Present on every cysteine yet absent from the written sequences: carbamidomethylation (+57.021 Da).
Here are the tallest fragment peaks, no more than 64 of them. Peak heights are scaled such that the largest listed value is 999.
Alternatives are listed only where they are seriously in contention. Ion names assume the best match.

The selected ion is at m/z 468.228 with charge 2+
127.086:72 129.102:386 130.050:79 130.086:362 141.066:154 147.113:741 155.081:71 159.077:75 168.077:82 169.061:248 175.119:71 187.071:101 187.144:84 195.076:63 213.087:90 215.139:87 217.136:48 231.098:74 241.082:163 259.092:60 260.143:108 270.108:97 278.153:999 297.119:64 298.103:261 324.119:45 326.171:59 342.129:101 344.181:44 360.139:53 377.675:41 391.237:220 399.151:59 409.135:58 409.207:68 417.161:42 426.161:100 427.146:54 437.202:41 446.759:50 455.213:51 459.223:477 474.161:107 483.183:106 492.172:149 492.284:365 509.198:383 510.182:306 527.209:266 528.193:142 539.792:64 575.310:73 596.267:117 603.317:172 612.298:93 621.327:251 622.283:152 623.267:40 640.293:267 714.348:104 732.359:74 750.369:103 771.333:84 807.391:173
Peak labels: y1 at 147.113, y2 at 278.153, y3 at 391.237, y4 at 492.284, y5 at 621.327, y6 at 750.369, y7 at 807.391, y1-H2O at 129.102, y1-NH3 at 130.086, y2-H2O at 260.143, y5-H2O at 603.317, y6-H2O at 732.359, b2-H2O at 168.077, b2-NH3 at 169.061, b3-H2O at 297.119, b3-NH3 at 298.103, b4-H2O at 426.161, b4-NH3 at 427.146, b5-H2O at 527.209, b5-NH3 at 528.193, b6-H2O at 640.293, b7-H2O at 771.333, precursor-H2O^2 at 459.223, int. GQ(+0.98)-CO at 159.077, int. GQ(+0.98) at 187.071, int. TI-CO at 187.144, int. ET-H2O at 213.087, int. TI at 215.139, int. ET at 231.098, int. Q(+0.98)E-H2O at 241.082, int. Q(+0.98)E at 259.092, int. ETI-H2O at 326.171, int. Q(+0.98)ET-H2O at 342.129, int. ETI at 344.181, int. Q(+0.98)ET at 360.139, int. GQ(+0.98)ET at 417.161
Suggested sequence: QGQ(+0.98)ETIMK - 0.99
PTMs: deamidation on Q3
Matched intensity: 72%
Bonds covered: 7 of 7
Observed mass: 934.441 Da

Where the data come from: The analysed material came from Homo sapiens. Conditions of this sample: clinical group: histologically normal; time: adult; material: colon; extract: basic reversed-phase peptide fractionation; method: basic reversed-phase fractionation, LTQ Orbitrap Elite; fraction: 12. The protease here was trypsin. Ions fragmented via HCD.